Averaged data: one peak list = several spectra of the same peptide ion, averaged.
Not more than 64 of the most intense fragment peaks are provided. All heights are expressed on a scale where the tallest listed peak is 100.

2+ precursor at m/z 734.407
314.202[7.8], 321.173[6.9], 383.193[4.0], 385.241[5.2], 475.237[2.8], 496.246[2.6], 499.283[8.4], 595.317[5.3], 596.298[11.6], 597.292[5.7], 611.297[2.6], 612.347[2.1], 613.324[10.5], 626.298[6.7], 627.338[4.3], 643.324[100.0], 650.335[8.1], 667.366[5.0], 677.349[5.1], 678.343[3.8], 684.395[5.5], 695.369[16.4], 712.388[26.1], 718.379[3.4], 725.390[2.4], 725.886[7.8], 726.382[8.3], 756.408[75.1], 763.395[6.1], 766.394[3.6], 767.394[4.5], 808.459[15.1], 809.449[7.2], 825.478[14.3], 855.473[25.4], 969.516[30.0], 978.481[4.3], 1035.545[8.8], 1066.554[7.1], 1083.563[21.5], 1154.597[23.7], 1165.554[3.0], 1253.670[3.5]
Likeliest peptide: TLVANNVIPANWR
Probability: 0.99
Mods: none | Elemental formula: C66H106N20O18 | Monoisotopic mass: 1466.7994 Da | Intensity explained: 85%
Marked peaks:
mz,ion
643.32,y5
756.41,y6
969.52,y8
712.39,b7
855.47,y7
1154.60,y10
1083.56,y9
695.37,b7-NH3
808.46,b8-NH3
825.48,b8
596.30,b6-NH3
613.32,b6
499.28,b5
726.38,parent-NH3++ M+1
314.20,b3
725.89,parent-NH3++
809.45,b8-NH3 M+1
626.30,y5-NH3
597.29,b6-NH3 M+1
684.40,a7
595.32,b6-H2O
385.24,b4
627.34,y11++
1253.67,y11
475.24,y3
725.39,parent-H2O++

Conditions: The sample was sourced from Zea mays. MS2 fragmentation method: CID.